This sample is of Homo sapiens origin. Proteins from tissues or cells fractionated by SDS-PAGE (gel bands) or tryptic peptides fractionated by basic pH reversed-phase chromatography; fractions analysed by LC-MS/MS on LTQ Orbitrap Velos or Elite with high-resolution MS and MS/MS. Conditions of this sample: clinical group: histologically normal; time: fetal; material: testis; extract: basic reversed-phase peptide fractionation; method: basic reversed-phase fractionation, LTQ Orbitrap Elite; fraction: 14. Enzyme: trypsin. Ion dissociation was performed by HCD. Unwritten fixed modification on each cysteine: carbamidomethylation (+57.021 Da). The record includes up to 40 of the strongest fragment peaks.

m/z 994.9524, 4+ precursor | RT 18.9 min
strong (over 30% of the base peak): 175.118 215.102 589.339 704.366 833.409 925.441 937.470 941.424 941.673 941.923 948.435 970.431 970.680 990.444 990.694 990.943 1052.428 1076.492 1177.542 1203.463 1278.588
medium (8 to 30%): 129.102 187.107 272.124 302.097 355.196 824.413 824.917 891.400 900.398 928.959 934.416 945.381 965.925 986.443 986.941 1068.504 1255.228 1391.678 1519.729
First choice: VDGEDEEGKEDGREEGKEDPEKGALTTQDEN(+0.98)GQTKR
Assignment confidence: 90%
Calculated mass: 3975.7690 Da; Matched intensity: 82%; Organism: Homo sapiens; Observed mass: 3975.780 Da; Order not shown by the fragments: V1-D2, E4-E7, G8-D11, G12-D19, P20-E21, G23-A24, G32-K35
Assignments:
- 175.118: y1
- 589.339: y5
- 704.366: y6
- 833.409: y7
- 948.435: y8
- 1076.492: y9
- 1177.542: y10
- 1278.588: y11
- 1391.678: y12
- 1519.729: y14
- 824.413: y15^2
- 937.470: y17^2
- 925.441: y25^3
- 1068.504: y29^3
- 941.424: y34^4
- 215.102: b2
- 272.124: b3
- 1203.463: b11
- 1052.428: b19^2
- 900.398: b25^3
- 187.107: a2
- 990.444: parent-H2O^4
- 990.694: parent-NH3^4
- 302.097: int. DGE
- 355.196: int. PEK
- 824.917: y15^2 13C
- 941.673: y34^4 13C
- 941.923: y34^4 13C2
- 990.943: parent-NH3^4 13C